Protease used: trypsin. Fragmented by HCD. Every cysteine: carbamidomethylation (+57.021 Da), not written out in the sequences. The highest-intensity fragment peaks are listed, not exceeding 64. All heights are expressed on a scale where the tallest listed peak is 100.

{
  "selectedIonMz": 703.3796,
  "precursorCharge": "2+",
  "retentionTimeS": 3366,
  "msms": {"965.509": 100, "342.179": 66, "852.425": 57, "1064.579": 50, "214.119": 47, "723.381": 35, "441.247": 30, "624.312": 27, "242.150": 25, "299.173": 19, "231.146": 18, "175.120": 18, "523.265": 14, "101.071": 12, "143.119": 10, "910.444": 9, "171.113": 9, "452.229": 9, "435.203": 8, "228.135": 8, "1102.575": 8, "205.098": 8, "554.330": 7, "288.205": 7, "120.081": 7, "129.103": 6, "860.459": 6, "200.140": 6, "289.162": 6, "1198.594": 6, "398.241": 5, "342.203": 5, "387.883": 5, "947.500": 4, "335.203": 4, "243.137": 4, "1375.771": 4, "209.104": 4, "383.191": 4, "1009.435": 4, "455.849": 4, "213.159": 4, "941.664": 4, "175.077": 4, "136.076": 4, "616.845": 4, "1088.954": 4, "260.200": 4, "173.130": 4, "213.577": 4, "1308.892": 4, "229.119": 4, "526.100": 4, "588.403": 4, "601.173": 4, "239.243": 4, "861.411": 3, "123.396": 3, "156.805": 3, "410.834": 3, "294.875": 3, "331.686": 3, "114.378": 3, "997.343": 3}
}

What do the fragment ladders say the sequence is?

The 2+ precursor ion, m/z 703.3796, has neutral mass 1404.745 Da.

Take water plus a proton (19.018) as the start and read the y series from the C-terminus:
y1 175.120: +156.102 = R
y2 289.162: +114.042 = N
y3 452.229: +163.067 = Y
y4 523.265: +71.036 = A
y5 624.312: +101.047 = T
y6 723.381: +99.069 = V
y7 852.425: +129.044 = E
y8 965.509: +113.084 = L/I
y9 1064.579: +99.070 = V
Difference between MH+ and the last y ion: 341.17 = an unassigned stretch

From the N-terminus, the b series, with one proton (1.007) as its origin:
b2 214.119: +213.112 = a mass that would fit G + R, or N + V
b3 342.179: +128.060 = Q
b4 441.247: +99.068 = V
b5 554.330: +113.083 = L/I

Combined: [213.112]QVLEVTAYNR. These steps give only the mass of each gap. L = Leu or Ile.

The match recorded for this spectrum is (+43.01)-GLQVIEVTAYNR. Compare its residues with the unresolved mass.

(+43.01)-GL accounts for the 213.112 gap (calc. 213.111).
Total: 1404.736 Da calculated, 1404.745 Da from the precursor.

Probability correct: 99%
Fragment annotation: {"965.509": "y8", "342.179": "b3", "852.425": "y7", "1064.579": "y9", "214.119": "b2", "723.381": "y6", "441.247": "b4", "624.312": "y5", "242.150": "internal LQ", "175.120": "y1", "523.265": "y4", "101.071": "imm(Q)", "452.229": "y3", "435.203": "y3-NH3", "228.135": "internal QV", "554.330": "b5", "200.140": "internal QV-CO", "289.162": "y2", "342.203": "internal VIE", "947.500": "y8-H2O", "243.137": "internal IE", "213.159": "internal VI", "136.076": "imm(Y)", "229.119": "internal EV"}